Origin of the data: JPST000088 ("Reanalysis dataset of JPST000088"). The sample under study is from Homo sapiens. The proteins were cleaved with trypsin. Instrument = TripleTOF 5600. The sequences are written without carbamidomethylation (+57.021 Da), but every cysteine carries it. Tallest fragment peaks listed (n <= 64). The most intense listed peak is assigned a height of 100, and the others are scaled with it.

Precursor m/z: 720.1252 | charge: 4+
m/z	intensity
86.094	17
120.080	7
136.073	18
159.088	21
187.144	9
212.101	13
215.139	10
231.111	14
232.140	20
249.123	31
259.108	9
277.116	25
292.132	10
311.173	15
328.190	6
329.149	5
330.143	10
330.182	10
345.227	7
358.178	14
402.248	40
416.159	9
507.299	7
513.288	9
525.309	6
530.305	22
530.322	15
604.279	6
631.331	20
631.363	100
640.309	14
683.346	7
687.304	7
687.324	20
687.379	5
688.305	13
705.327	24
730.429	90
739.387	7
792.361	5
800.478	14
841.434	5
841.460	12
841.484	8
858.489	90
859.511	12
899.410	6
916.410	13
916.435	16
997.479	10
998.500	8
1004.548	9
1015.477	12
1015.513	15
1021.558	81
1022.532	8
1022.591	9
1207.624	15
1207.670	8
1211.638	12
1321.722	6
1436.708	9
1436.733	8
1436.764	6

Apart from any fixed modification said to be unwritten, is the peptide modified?
Negative.

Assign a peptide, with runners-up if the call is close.
1. EFVGGNTPNVLTLVDNWYQVTQGIGR | very strong

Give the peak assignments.
86.094 → immonium L/I
120.080 → immonium F
136.073 → immonium Y
187.144 → int. LT-CO
215.139 → int. LT
232.140 → y2
249.123 → a2
259.108 → b2-H2O
277.116 → b2
292.132 → int. YQ
311.173 → int. PNV
328.190 → int. LVD
329.149 → int. VDN
330.143 → int. GGNT
345.227 → y3
358.178 → b3-H2O
402.248 → y4
416.159 → int. DNW
513.288 → y5-NH3
525.309 → int. PNVLT
530.305 → y5
604.279 → b6
631.363 → y6
687.304 → b7-H2O
688.305 → b7-NH3
705.327 → b7
730.429 → y7
841.460 → y8-NH3
858.489 → y8
899.410 → b9-NH3
916.410 → b9
997.479 → b10-H2O
1015.477 → b10
1021.558 → y9
1207.624 → y10
1211.638 → b12-H2O
1436.708 → y12

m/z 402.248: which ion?
m/z 402.248 is identified as y4, representing the last 4 residues (GIGR), charge 1+.

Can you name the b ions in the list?
b2, b6, b7, b9 and b10.

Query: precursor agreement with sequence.
Taking 720.1187 as the calculated m/z, the error equals +9.0 ppm.

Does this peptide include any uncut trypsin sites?
Count: 0.